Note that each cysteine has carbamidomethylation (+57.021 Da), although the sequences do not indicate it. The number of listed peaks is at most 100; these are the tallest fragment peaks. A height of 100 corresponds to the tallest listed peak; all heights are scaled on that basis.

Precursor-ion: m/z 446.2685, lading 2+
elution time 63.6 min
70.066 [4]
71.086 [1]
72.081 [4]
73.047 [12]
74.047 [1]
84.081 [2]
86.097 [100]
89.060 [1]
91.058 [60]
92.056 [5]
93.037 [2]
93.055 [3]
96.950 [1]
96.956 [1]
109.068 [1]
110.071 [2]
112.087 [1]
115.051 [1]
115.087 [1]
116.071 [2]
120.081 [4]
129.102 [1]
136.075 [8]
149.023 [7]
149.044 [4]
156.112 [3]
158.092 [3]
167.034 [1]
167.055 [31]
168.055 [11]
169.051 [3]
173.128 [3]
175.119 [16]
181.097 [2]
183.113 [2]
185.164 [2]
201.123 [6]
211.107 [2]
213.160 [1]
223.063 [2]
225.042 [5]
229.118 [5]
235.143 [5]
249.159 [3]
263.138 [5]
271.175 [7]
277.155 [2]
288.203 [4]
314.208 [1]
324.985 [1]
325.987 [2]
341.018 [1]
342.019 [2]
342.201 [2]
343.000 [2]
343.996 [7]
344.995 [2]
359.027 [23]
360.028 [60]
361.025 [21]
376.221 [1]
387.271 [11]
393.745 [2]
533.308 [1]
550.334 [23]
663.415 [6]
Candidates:
  EVLYVLR (tentative, 50%)
  EVLYVIR (tentative, 50%)
I/L variants: identical fragment masses.
Peak assignments for the first candidate: 72.081 -> imm(V); 86.097 -> imm(L/I); 112.087 -> imm(R-NH3); 136.075 -> imm(Y); 158.092 -> y1-NH3; 175.119 -> y1; 201.123 -> a2; 211.107 -> b2-H2O; 229.118 -> b2; 271.175 -> y2-NH3; 288.203 -> y2; 314.208 -> a3; 342.201 -> b3; 376.221 -> internal VLY; 387.271 -> y3; 533.308 -> y4-NH3; 550.334 -> y4; 663.415 -> y5

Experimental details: Digestion was done with trypsin. Peptides were fragmented with HCD.